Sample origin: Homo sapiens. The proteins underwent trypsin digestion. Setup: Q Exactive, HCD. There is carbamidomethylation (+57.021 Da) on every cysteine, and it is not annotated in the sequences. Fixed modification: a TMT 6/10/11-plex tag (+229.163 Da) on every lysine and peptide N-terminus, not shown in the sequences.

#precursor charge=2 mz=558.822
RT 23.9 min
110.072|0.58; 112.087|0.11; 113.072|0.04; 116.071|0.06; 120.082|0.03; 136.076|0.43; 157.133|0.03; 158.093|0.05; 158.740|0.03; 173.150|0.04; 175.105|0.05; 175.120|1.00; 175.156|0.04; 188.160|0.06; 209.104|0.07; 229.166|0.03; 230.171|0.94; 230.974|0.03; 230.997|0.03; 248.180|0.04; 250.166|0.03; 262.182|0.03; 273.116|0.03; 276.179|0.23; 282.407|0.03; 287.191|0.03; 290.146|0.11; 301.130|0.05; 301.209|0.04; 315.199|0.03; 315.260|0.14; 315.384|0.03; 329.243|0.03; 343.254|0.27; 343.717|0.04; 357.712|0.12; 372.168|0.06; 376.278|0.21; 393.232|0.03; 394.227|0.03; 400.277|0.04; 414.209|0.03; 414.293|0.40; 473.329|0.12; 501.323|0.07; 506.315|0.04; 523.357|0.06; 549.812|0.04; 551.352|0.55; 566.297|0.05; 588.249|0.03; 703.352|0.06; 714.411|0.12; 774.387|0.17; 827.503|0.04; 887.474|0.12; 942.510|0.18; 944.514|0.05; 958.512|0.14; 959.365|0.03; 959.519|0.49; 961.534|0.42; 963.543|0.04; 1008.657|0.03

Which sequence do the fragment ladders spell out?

In neutral form, the 2+ precursor at m/z 558.822 has a mass of 1115.629 Da.

In the y series, reading runs from the C-terminus and begins at water plus a proton (19.018):
y1 175.120: +156.102 = R
y2 290.146: +115.026 = D
y4 566.297: +276.151 = a gap consistent with L/I + Y
y5 703.352: +137.055 = H
y6 774.387: +71.035 = A
From the final y ion to the whole peptide (MH+): 342.25 = L/I with the terminal +229.16

We read the b series from the N-terminus, starting from a proton (1.007):
b1 343.254: +342.247 = L/I with the terminal +229.16
b2 414.293: +71.039 = A
b3 551.352: +137.059 = H
b4 714.411: +163.059 = Y
b5 827.503: +113.092 = L/I
Delta mass, final b ion to full peptide (MH+ minus water): 271.12 = a gap consistent with D + R

Peptide matched to the spectrum: LAHYIDR, computed mass 1115.629 Da. The mass differences alone cannot distinguish L from I.

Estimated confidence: confident
Assigned peaks: 110.072 imm. H, 112.087 imm. R-NH3, 136.076 imm. Y, 158.093 y1-NH3, 175.120 y1, 209.104 internal AH, 230.171 tag ion, 273.116 y2-NH3, 290.146 y2, 301.130 internal HY, 315.260 a1, 343.254 b1, 357.712 b4^2+, 372.168 internal AHY, 414.293 b2, 523.357 a3, 549.812 precursor-H2O^2+, 551.352 b3, 566.297 y4, 703.352 y5, 714.411 b4, 774.387 y6, 827.503 b5, 942.510 b6